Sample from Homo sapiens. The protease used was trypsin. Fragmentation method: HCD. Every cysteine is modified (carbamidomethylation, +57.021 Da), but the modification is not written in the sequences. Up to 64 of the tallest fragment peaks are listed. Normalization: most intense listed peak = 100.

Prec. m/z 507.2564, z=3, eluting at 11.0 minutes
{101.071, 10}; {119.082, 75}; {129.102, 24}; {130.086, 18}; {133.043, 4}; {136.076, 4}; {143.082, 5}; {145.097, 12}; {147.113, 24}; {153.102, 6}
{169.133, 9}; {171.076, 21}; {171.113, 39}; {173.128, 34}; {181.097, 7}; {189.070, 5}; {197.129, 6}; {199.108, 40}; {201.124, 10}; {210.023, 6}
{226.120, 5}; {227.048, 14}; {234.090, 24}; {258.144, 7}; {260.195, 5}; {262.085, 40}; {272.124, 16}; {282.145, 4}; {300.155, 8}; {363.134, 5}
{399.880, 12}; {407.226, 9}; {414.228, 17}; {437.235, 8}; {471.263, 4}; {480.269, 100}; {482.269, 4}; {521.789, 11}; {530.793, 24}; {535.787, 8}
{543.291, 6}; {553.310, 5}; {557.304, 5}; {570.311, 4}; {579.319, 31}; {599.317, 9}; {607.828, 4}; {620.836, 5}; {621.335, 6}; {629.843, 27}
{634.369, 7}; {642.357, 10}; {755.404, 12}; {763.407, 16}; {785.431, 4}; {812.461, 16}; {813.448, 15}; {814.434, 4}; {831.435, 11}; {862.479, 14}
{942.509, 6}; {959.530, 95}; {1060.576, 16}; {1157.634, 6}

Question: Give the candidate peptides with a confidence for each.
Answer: TCTPTPVERAPYK
Certainty: near certain, 99%

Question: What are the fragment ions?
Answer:
  480.269 y8²⁺
  959.530 y8
  199.108 internal TP
  262.085 b2
  171.113 internal TP-CO
  579.319 y10²⁺
  629.843 y11²⁺
  147.113 y1
  129.102 y1-H2O
  530.793 y9²⁺
  234.090 a2
  130.086 y1-NH3
  763.407 y6
  1060.576 y9
  862.479 y7
  521.789 y9-H2O²⁺
  407.226 y3
  169.133 internal PV-CO
  300.155 internal TPT
  181.097 internal TP-H2O
  634.369 y5
  621.335 y11-NH3²⁺
  1157.634 y10
  942.509 y8-NH3
  197.129 internal PV
  620.836 y11-H2O²⁺
  363.134 b3
  553.310 internal PVERA
  133.043 imm(C(cam))
  282.145 internal TPT-H2O
  482.269 internal PVER
  570.311 y10-H2O²⁺
  471.263 y8-H2O²⁺
  136.076 imm(Y)

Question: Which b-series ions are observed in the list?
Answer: b2 and b3.

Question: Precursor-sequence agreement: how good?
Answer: Expected m/z 507.2573; deviation -1.8 ppm.

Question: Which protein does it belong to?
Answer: Dihydropyrimidinase (DPYS, Q14117), residues 482 to 494.

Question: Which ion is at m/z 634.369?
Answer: The m/z 634.369 peak is y5, meaning the last 5 residues (RAPYK), charge 1+.